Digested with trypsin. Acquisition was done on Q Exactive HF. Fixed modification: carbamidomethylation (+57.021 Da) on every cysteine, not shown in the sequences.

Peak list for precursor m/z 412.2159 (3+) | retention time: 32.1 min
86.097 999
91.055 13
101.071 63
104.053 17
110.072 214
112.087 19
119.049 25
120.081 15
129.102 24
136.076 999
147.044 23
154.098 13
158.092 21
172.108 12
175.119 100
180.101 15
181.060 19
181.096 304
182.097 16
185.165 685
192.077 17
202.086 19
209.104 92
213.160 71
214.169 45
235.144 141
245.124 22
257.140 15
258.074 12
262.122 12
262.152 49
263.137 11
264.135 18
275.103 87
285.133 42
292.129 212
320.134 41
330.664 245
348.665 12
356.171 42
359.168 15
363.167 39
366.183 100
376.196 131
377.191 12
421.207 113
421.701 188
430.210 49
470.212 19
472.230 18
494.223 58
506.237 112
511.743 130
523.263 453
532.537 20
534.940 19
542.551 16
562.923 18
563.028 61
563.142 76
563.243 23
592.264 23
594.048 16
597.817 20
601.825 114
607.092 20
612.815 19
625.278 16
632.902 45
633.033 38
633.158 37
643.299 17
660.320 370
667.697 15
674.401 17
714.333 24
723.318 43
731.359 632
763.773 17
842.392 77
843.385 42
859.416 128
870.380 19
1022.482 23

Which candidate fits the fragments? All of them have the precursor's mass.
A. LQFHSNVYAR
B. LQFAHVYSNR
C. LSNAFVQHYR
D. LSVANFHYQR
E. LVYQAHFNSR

E, that is, LVYQAHFNSR.

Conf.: high, 99%
Fragment annotation: imm L/I 86.097, imm Q 101.071, imm H 110.072, imm R-NH3 112.087, imm F 120.081, imm Y 136.076, y1-NH3 158.092, y1 175.119, a2 185.165, internal-AH 209.104, b2 213.160, internal-VY-CO 235.144, y2-NH3 245.124, internal-HF-CO 257.140, y2 262.152, internal-VY 263.137, internal-YQ-CO 264.135, internal-HF 285.133, internal-YQ 292.129, y5++ 330.664, internal-AHF 356.171, y3-NH3 359.168, internal-YQA 363.167, y6++ 366.183, y3 376.196, y7-H2O++ 421.207, y7-NH3++ 421.701, y7++ 430.210, internal-AHFN 470.212, y4-NH3 506.237, y8++ 511.743, y4 523.263, y5-NH3 643.299, y5 660.320, y6-NH3 714.333, y6 731.359, y7-NH3 842.392, y7 859.416, y8 1022.482